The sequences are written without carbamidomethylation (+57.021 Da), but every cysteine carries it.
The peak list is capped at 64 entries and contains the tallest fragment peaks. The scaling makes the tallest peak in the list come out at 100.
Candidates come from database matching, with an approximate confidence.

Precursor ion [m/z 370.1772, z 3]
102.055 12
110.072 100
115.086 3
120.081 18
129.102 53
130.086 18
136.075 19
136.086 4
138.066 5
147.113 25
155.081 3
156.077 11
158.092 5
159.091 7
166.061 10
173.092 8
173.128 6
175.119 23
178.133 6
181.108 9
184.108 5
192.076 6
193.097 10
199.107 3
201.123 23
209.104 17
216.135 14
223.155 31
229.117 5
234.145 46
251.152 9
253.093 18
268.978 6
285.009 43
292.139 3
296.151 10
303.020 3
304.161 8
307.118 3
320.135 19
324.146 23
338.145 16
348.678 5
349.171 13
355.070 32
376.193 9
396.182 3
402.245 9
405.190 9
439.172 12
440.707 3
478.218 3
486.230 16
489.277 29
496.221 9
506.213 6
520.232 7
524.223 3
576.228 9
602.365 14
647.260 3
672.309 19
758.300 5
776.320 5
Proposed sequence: VEAHWHDSK - 99%
Modifications: none
Elemental formula: C49H69N15O15
Calculated monoisotopic mass: 1107.5098 Da
Cleavages seen: 7 of 8
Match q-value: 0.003
Interpreted peaks: 102.055 [imm(E)] | 110.072 [imm(H)] | 129.102 [y1-H2O] | 130.086 [y1-NH3] | 147.113 [y1] | 159.091 [imm(W)] | 201.123 [a2] | 216.135 [y2-H2O] | 229.117 [b2] | 234.145 [y2] | 320.135 [int(EAH-H2O)] | 338.145 [int(EAH)] | 349.171 [y3] | 396.182 [y6-H2O^2] | 405.190 [y6^2] | 439.172 [int(WHD)] | 440.707 [y7^2] | 486.230 [y4] | 496.221 [y8-H2O^2] | 524.223 [int(EAHW)] | 576.228 [int(HWHD)] | 672.309 [y5]

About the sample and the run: The protein sample was treated with trypsin for digestion. Instrument used: Q Exactive.